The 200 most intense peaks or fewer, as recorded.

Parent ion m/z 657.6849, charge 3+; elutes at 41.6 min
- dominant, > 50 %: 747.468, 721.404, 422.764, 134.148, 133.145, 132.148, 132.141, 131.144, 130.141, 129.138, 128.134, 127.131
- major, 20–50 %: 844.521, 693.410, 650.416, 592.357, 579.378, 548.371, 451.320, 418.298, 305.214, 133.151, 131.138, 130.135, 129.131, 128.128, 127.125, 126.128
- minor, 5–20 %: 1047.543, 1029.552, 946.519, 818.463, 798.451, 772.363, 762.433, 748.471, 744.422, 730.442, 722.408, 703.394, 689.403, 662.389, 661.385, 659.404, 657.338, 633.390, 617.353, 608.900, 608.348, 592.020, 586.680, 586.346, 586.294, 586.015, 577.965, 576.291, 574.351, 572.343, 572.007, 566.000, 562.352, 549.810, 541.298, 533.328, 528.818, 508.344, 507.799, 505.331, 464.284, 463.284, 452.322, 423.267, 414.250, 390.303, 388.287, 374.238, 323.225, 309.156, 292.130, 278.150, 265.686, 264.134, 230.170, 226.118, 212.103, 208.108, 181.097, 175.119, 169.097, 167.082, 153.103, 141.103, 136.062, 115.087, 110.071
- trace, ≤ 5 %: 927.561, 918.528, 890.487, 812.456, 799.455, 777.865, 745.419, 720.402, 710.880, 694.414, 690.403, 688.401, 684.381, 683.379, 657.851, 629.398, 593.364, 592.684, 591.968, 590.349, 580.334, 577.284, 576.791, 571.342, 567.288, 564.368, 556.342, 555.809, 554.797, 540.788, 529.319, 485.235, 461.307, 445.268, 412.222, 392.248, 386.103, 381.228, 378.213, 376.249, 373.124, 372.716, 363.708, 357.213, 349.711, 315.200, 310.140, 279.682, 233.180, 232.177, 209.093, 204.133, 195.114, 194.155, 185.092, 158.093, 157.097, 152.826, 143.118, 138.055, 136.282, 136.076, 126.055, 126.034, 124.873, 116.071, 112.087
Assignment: [TMTpro]-LSSEPQT[Phospho]PPAQK[TMTpro]
Estimated confidence: secure
PTMs: a TMTpro tag on the N-terminus, phosphorylation on T7 and a TMTpro tag on K12; Formula: C71[13C]14H142N17[15N]4O29P; Theoretical neutral mass: 1970.0371 Da; Precursor mass error: -2.1 ppm; Explained intensity: 70%; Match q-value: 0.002; Protein match: Microtubule-associated protein 1A (MAP1A, P78559); Residues: 498-509; Protein's organism: Homo sapiens; Observed mass: 1970.033 Da; Specificity: one end was not made by the enzyme; Order taken from the database: none
Peak annotations: y1 451.32; y2 579.38; y3 650.42; y4 747.47; y4++ 374.24; y5 844.52; y5++ 422.76; b1 418.30; b2 505.33; b3 592.36; b4 721.40; b5 818.46; b6 946.52; y2-NH3 562.35; y3-NH3 633.39; y4-NH3 730.44; y5-NH3++ 414.25; y6-H3PO4 927.56; y6-H3PO4++ 464.28; b3-H2O 574.35; b4-H2O 703.39; b7-H3PO4 1029.55; a1 390.30; a3 564.37; a4 693.41; PA-CO internal 141.10; PA internal 169.10; PP internal 195.11; PQ internal 226.12; whole tag 305.21; reporter 126.13; reporter 127.13; reporter 127.13; reporter 128.13; reporter 128.13; reporter 129.13; reporter 129.14; reporter 130.14; reporter 130.14; reporter 131.14; reporter 131.14; reporter 132.14; reporter 132.15; reporter 133.15; reporter 133.15; reporter 134.15; y5++ isotope 423.27; y1 isotope 452.32; b3 isotope 593.36; a4 isotope 694.41; b4 isotope 722.41; y4 isotope 748.47

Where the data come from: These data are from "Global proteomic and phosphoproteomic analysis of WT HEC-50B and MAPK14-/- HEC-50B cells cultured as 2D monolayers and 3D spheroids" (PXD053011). Biological source: Homo sapiens. The sample: strain: HEC-50B; material: cells; time: 12 days culture; extract: phosphopeptides (Fe-NTA enrichment); mixed conditions: wild type and MAPK14 knockout, 2D monolayer and 3D spheroid; fraction: 1. Cleaved with trypsin. Fragmentation: HCD; instrument: Orbitrap Exploris 480.